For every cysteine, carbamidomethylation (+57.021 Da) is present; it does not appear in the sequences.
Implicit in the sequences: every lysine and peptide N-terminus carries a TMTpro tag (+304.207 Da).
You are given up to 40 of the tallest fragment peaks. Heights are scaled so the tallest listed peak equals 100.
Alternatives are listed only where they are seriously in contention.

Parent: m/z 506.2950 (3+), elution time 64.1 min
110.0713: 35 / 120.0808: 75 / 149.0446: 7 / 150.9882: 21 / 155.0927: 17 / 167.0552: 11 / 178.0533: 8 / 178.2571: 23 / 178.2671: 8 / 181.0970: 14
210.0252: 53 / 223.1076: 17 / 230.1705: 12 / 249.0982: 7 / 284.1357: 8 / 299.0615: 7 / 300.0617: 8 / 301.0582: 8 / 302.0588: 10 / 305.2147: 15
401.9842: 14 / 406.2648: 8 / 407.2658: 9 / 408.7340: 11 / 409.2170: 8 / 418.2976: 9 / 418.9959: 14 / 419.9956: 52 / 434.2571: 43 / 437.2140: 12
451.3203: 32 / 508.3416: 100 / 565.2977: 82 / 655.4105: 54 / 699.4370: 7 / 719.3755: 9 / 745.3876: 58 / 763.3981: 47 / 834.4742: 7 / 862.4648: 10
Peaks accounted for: 451.3203 [y1]; 508.3416 [y2]; 655.4105 [y3]; 434.2571 [b1]; 565.2977 [b2]; 763.3981 [b4]; 862.4648 [b5]; 745.3876 [b4-H2O]; 406.2648 [a1]; 834.4742 [a5]; 120.0808 [Imm-F]; 305.2147 [tag ion]
Best hit: EMPTVFGK (confidence 99%)
Chemical formula: C57[13C]14H115N11[15N]4O18S
Mass error: +1.0 ppm
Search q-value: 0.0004
Source protein: EH domain-containing protein 2 (Ehd2, Q8BH64)
Protein's organism: Mus musculus

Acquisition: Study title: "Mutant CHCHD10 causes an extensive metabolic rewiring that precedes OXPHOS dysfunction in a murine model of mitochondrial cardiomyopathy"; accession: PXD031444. The specimen is from Mus musculus. Digest: trypsin. Acquisition details: instrument Orbitrap Fusion Lumos, fragmentation HCD.